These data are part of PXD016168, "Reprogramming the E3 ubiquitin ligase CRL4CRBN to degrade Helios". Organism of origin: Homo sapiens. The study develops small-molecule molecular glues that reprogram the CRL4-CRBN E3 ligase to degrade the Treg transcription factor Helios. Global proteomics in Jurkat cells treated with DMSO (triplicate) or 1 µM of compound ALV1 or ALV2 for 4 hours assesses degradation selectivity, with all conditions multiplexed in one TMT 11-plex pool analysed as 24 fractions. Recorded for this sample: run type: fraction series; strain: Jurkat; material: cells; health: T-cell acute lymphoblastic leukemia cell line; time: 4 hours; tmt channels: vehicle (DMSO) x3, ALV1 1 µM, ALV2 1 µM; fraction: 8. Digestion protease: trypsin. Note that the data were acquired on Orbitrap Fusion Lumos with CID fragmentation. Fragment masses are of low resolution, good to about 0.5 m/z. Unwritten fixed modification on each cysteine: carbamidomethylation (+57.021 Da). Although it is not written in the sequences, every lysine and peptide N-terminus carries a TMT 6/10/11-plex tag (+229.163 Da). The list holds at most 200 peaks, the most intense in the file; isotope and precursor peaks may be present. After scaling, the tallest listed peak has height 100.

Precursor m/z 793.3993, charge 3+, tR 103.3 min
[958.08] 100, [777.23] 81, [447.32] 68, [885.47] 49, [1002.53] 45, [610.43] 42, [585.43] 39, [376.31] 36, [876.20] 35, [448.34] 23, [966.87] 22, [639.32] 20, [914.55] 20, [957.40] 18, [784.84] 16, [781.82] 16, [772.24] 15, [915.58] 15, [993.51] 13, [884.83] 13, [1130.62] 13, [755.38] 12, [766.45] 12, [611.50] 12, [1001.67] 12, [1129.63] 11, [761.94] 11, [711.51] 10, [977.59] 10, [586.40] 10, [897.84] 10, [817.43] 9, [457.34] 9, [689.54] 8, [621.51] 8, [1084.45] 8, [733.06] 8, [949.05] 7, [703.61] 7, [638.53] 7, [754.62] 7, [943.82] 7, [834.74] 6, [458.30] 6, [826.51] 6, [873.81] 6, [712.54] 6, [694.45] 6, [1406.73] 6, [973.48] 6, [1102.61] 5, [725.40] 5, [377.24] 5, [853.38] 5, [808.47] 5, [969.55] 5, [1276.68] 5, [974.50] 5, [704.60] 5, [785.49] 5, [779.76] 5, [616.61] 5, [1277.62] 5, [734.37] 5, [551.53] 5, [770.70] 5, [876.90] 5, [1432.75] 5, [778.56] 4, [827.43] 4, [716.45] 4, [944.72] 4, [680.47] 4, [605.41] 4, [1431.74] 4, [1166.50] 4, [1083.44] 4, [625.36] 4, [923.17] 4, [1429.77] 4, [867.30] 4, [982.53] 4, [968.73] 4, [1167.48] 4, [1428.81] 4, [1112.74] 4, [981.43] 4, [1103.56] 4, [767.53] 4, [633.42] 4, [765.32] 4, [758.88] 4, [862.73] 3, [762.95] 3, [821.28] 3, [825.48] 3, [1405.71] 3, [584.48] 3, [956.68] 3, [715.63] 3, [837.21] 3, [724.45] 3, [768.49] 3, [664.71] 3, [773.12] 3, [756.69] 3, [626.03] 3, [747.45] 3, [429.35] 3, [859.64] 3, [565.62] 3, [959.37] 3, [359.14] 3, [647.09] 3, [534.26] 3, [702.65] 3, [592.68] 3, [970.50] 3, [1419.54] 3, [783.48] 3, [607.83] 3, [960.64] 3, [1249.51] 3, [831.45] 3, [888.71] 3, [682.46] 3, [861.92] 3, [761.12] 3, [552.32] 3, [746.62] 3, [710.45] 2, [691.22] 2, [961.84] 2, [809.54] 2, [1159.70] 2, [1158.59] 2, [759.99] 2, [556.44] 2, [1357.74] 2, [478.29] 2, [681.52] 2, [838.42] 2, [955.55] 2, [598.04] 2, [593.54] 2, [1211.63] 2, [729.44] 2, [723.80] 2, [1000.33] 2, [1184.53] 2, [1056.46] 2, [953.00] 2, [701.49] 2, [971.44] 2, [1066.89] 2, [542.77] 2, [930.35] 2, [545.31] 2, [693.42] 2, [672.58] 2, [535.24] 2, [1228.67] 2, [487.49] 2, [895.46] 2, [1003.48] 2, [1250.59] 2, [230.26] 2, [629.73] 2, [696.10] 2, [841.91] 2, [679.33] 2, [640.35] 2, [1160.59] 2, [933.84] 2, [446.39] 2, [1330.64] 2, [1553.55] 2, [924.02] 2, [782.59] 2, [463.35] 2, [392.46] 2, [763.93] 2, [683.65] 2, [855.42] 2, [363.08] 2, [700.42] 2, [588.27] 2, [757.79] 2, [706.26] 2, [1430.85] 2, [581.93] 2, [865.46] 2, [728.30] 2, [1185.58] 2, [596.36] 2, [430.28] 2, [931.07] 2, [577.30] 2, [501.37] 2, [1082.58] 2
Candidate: QVQPTMSQFEM[Oxidation]DTYAK
Posterior probability: 0.99
Molecular formula: C98[13C]8H166N22[15N]2O33S2 | Calculated mass: 2377.1700 Da | Precursor error: +2.6 ppm | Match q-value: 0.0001 | Taxon: Homo sapiens | Residues the ladder does not order: Q1-V2
Annotation:
* 777.23 = b11^2+
* 447.32 = y2
* 610.43 = y3
* 585.43 = b3
* 376.31 = y1
* 876.20 = b13-H2O^2+
* 448.34 = y2 13C
* 966.87 = b14^2+
* 639.32 = b9^2+
* 914.55 = b6
* 957.40 = b14-H2O^2+
* 915.58 = b6 13C
* 884.83 = b13^2+
* 766.45 = b5-NH3
* 611.50 = y3 13C
* 1001.67 = b7
* 1129.63 = b8
* 711.51 = y4
* 586.40 = b3 13C
* 897.84 = y13^2+
* 457.34 = b2
* 689.54 = y9^2+
* 826.51 = y5
* 712.54 = y4 13C
* 1102.61 = y7
* 377.24 = y1 13C
* 808.47 = y5-H2O
* 1276.68 = b9
* 1277.62 = b9 13C
* 1103.56 = y7 13C
* 767.53 = b5-NH3 13C
* 1405.71 = b10
* 783.48 = b5
* 682.46 = b4
* 955.55 = y6-H2O
* 693.42 = y4-H2O